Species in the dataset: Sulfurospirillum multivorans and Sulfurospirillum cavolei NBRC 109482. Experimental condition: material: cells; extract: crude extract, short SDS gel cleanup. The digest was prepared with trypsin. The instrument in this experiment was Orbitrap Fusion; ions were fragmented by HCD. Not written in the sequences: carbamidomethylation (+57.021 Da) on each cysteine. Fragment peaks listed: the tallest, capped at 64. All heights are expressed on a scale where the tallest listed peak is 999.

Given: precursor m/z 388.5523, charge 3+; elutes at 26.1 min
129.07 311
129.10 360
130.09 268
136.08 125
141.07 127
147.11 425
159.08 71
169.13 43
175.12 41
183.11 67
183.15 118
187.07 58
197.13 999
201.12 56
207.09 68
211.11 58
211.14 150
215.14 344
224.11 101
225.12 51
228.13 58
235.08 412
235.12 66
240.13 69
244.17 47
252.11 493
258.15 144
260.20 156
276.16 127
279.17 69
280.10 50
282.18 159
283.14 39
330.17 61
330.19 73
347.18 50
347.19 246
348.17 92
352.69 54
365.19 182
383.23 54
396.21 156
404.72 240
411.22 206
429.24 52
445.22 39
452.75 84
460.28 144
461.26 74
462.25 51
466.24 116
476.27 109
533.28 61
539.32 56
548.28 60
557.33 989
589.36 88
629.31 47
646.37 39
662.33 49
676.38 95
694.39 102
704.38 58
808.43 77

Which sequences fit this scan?
#1 EIINHPLAEK - 0.99

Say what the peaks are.
147.11: y1, 276.16: y2, 347.19: y3, 460.28: y4, 557.33: y5, 279.17: y5++, 694.39: y6, 808.43: y7, 404.72: y7++, 461.26: y8++, 352.69: b6++, 129.10: y1-H2O, 130.09: y1-NH3, 258.15: y2-H2O, 330.17: y3-NH3, 539.32: y5-H2O, 676.38: y6-H2O, 396.21: y7-NH3++, 452.75: y8-NH3++, 225.12: b2-H2O, 215.14: a2, 183.15: int(PL-CO), 211.14: int(PL), 224.11: int(NH-CO), 228.13: int(IN), 235.12: int(HP), 252.11: int(NH), 282.18: int(PLA), 365.19: int(INH), 411.22: int(PLAE), 462.25: int(INHP)

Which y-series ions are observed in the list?
y1, y2, y3, y4, y5, y6, y7 and y8.

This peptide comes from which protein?
branched-chain-amino-acid transaminase (dat, A0AA86DXV7, Sulfurospirillum multivorans), residues 120 to 129.